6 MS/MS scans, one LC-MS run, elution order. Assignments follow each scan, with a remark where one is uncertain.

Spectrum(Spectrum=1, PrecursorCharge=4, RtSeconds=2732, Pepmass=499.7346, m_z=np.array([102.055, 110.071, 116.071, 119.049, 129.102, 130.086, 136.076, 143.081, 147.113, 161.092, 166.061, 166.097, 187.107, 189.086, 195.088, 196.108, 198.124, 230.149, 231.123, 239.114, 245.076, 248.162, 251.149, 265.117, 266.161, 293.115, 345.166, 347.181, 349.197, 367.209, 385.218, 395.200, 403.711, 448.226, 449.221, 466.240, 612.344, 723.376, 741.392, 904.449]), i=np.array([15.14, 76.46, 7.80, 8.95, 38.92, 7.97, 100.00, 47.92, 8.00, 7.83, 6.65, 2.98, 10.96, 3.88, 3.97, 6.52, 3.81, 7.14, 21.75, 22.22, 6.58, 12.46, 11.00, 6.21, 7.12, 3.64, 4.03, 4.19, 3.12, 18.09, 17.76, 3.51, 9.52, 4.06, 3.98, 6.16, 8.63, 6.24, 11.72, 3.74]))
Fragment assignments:
102.055: Imm-E
110.071: Imm-H
116.071: y2-17(2+)
129.102: y1-18
130.086: y1-17
136.076: Imm-Y
147.113: y1
161.092: a2
189.086: b2
230.149: y2-18
239.114: int. HT
245.076: int. ED
248.162: y2
251.149: int. LH
265.117: int. YE-28
266.161: int. KH
293.115: int. YE
367.209: y3-18
385.218: y3
395.200: int. HKE
466.240: int. NLHT
612.344: y5
723.376: y6-18
741.392: y6
904.449: y7
Candidate: TSS(+79.97)KHKEDVYENLHTK (strong, 90%); alternatively TS(+79.97)SKHKEDVYENLHTK (very weak, 5%)
Positional isomers that this scan does not fully resolve.
Mods: phosphorylation on S3 | Explained intensity: 75% | Observed mass: 1994.909 Da

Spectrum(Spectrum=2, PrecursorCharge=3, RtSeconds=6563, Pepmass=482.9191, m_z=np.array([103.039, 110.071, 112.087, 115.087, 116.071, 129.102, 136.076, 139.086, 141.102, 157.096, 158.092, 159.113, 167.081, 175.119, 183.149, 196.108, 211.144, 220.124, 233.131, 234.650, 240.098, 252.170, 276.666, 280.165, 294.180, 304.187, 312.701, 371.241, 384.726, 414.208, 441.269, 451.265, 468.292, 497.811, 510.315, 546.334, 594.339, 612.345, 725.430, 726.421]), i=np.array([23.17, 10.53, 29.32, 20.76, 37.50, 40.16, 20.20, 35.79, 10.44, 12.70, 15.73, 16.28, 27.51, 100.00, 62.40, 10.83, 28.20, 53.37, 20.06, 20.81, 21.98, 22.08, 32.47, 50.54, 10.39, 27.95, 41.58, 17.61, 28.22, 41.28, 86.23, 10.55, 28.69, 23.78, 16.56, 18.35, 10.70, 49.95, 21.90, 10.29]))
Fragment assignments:
112.087: Imm-R-17
158.092: y1-17
175.119: y1
234.650: y4(2+)
294.180: int. PPV
371.241: y3
414.208: b4-98
451.265: y4-17
468.292: y4
594.339: y6-18
612.345: y6
725.430: y7
Candidate: RSTS(+79.97)PIIGSPPVR (moderate, 75%); alternatively RS(+79.97)TSPIIGSPPVR (very weak, 15%); alternatively RST(+79.97)SPIIGSPPVR (very weak, 10%)
Positional isomers that this scan does not fully resolve.
Observed mass: 1445.735 Da

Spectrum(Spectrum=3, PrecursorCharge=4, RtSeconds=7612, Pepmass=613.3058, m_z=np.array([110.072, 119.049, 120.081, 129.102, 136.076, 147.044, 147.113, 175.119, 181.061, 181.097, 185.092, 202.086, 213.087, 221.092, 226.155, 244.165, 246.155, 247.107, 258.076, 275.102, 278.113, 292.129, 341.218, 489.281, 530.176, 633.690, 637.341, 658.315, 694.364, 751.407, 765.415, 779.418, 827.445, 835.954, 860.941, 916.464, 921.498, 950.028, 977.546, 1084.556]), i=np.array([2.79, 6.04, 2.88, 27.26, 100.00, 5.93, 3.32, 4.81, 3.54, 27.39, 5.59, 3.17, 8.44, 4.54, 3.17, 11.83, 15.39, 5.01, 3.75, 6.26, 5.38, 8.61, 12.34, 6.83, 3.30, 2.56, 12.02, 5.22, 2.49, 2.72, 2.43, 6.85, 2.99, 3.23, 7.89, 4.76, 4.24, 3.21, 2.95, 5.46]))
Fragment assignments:
129.102: y1-18
136.076: Imm-Y
147.113: y1
221.092: int. YG
226.155: y2-18
244.165: y2
275.102: b2-17
278.113: int. YGG
292.129: b2
341.218: y3
489.281: y9(2+)
637.341: int. PPRTAN
835.954: y16-98(2+)
977.546: y9
Candidate: YQYGGLNSGRPVT(+79.97)PPRTANPPK (moderate, 70%); alternatively YQYGGLNS(+79.97)GRPVTPPRTANPPK (very weak, 20%)
Positional isomers that this scan does not fully resolve.
Observed mass: 2449.194 Da

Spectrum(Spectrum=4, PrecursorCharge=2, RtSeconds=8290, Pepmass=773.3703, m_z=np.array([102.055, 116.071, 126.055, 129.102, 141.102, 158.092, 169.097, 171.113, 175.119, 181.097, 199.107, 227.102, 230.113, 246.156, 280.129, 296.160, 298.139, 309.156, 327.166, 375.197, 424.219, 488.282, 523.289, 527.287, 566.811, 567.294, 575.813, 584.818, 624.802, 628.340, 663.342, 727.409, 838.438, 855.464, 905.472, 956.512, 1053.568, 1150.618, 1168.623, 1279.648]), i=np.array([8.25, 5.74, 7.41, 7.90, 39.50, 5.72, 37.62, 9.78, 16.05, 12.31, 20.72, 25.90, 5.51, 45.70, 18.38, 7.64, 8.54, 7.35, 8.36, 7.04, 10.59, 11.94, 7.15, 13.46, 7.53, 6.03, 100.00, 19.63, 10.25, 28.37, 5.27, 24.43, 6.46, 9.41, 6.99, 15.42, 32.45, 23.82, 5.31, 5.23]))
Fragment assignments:
102.055: Imm-E
141.102: a2
158.092: y1-17
169.097: b2
171.113: int. PT-28
175.119: y1
181.097: int. PT-18
199.107: int. PT
227.102: int. PE
230.113: int. TQ
246.156: y2
280.129: b3-18
296.160: int. PPT
298.139: b3
309.156: int. PTQ-18
327.166: int. PTQ
375.197: y3
424.219: int. PPTQ
488.282: y4
523.289: int. PPTQV
527.287: y10-98(2+)
575.813: y11-98(2+)
624.802: y11(2+)
628.340: y6-98
727.409: y7-98
855.464: y8-98
956.512: y9-98
1053.568: y10-98
1150.618: y11-98
Candidate: APEPPTQVGT(+79.97)LEAR (very strong, 99%)
Mods: phosphorylation on T10 | Explained intensity: 87% | Observed mass: 1544.726 Da

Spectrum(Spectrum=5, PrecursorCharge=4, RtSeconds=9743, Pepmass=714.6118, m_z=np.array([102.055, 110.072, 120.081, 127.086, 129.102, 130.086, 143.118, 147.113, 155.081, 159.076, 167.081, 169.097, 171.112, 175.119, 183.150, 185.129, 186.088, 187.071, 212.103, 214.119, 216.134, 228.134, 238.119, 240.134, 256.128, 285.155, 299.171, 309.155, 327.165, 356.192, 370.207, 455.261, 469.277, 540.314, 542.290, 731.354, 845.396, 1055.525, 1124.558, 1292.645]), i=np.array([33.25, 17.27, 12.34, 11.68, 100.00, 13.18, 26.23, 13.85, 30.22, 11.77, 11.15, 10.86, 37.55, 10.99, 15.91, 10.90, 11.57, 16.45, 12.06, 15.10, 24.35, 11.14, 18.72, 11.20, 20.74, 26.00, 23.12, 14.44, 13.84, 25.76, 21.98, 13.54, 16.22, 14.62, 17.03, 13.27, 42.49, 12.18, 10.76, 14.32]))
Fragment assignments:
102.055: Imm-E
129.102: y1-18
130.086: y1-17
143.118: a2
147.113: y1
171.112: b2
212.103: int. GGP
228.134: int. AVG
238.119: int. PGT-18
256.128: int. PGT
285.155: int. AVN
299.171: int. NAL
309.155: int. PTQ-18
327.165: int. PTQ
356.192: int. AVNA
370.207: int. NALA
455.261: b5
542.290: int. PGTASK
731.354: y6
845.396: y8
1055.525: y10
1124.558: y11-98
1292.645: y13-98
Candidate: VAVNALAVGEPGTASKPAS(+79.97)PIGGPTQEEK (strong, 85%)
Mods: phosphorylation on S19 | Explained intensity: 68% | Observed mass: 2854.418 Da

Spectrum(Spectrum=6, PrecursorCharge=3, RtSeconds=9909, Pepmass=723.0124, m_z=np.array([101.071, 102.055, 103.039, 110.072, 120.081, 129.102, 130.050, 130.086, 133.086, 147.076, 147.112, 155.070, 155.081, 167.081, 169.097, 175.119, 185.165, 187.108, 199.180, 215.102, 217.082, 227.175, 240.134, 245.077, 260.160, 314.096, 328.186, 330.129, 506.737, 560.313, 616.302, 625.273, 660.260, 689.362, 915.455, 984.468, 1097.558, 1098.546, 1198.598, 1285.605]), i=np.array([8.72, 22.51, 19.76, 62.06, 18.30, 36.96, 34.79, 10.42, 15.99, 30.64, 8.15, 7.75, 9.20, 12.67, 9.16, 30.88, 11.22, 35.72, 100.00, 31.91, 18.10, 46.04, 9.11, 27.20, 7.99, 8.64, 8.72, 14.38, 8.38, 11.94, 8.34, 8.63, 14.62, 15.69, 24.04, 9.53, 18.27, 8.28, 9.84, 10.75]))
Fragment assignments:
101.071: Imm-Q
102.055: Imm-E
175.119: y1
199.180: a2
227.175: b2
328.186: int. LVD
330.129: int. DVD
560.313: y4
689.362: y5
915.455: y7
984.468: y8-98
1097.558: y9-98
1198.598: y10-98
Candidate: LLVDVDESTLS(+79.97)PEEQKER (strong, 90%)
Mods: phosphorylation on S11 | Explained intensity: 40% | Observed mass: 2166.015 Da

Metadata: Biological source: Homo sapiens. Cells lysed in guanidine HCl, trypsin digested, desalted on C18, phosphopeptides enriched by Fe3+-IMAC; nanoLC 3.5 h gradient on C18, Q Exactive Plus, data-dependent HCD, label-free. The enzyme used for digestion was trypsin. Mass spectrometer Q Exactive Plus, fragmentation HCD.